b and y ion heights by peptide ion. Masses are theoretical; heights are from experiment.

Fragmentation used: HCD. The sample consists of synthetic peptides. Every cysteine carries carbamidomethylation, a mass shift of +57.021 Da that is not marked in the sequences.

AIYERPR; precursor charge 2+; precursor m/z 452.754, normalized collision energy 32
175.119:0.358 = y1
185.128:0.438 = b2
272.172:0.434 = y2
279.161:0.057 = y4²⁺
348.192:0.080 = b3
360.693:0.727 = y5²⁺
417.235:0.554 = y6²⁺
428.273:0.186 = y3
477.234:0.022 = b4
557.315:0.285 = y4
633.336:0.169 = b5
720.379:1.000 = y5
730.388:0.104 = b6
833.463:0.023 = y6

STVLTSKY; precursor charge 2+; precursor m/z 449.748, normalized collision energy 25
182.081:0.191 = y1
189.087:0.481 = b2
288.155:0.213 = b3
310.176:0.137 = y2
355.708:0.098 = y6²⁺
397.208:0.176 = y3
401.239:0.096 = b4
406.232:0.018 = y7²⁺
498.256:0.686 = y4
502.287:0.031 = b5
611.340:1.000 = y5
710.408:0.811 = y6
717.414:0.017 = b7
811.456:0.029 = y7

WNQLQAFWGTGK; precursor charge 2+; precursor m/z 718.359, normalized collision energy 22
147.113:0.060 = y1
204.134:0.267 = y2
301.130:0.680 = b2
305.182:0.145 = y3
362.203:0.570 = y4
429.188:0.638 = b3
542.272:0.407 = b4
548.283:0.641 = y5
568.298:0.432 = y10²⁺
625.320:0.187 = y11²⁺
670.331:0.234 = b5
695.351:0.510 = y6
741.368:0.135 = b6
766.388:0.874 = y7
888.436:0.124 = b7
894.447:1.000 = y8
1007.531:0.777 = y9
1074.516:0.089 = b8
1131.537:0.034 = b9
1135.589:0.683 = y10
1232.585:0.096 = b10
1249.632:0.194 = y11
1289.606:0.044 = b11

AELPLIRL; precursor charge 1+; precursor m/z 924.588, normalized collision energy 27
288.203:0.033 = y2
411.224:0.066 = b4
524.308:0.092 = b5
611.424:0.144 = y5
637.392:0.087 = b6
724.508:1.000 = y6
793.493:0.137 = b7

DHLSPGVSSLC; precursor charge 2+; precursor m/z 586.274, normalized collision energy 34
179.048:1.000 = y1
253.093:0.155 = b2
275.635:0.001 = b5²⁺
292.133:0.178 = y2
304.145:0.008 = b6²⁺
353.680:0.072 = b7²⁺
366.177:0.201 = b3
379.165:0.012 = y3
397.196:0.016 = b8²⁺
440.712:0.003 = b9²⁺
453.209:0.263 = b4
466.197:0.016 = y4
550.262:0.007 = b5
607.283:0.137 = b6
706.352:0.084 = b7
719.339:0.022 = y7
793.384:0.027 = b8
880.416:0.046 = b9
993.500:0.020 = b10

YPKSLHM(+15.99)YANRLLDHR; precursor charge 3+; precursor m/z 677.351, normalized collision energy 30
175.119:0.206 = y1
261.123:0.062 = b2
312.178:1.000 = y2
389.218:0.044 = b3
476.250:0.031 = b4
579.312:0.018 = y9²⁺
589.334:0.035 = b5
652.830:0.025 = y10²⁺
721.359:0.076 = y11²⁺
726.393:0.027 = b6
777.902:0.059 = y12²⁺
821.418:0.195 = y13²⁺
859.938:0.397 = b14²⁺
885.465:0.156 = y14²⁺
933.991:0.033 = y15²⁺

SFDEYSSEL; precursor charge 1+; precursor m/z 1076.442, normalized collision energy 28
235.108:0.216 = b2
261.145:0.063 = y2
348.177:0.102 = y3
350.135:0.779 = b3
479.177:1.000 = b4
598.272:0.203 = y5
642.241:0.406 = b5
729.273:0.225 = b6
816.305:0.084 = b7
945.347:0.094 = b8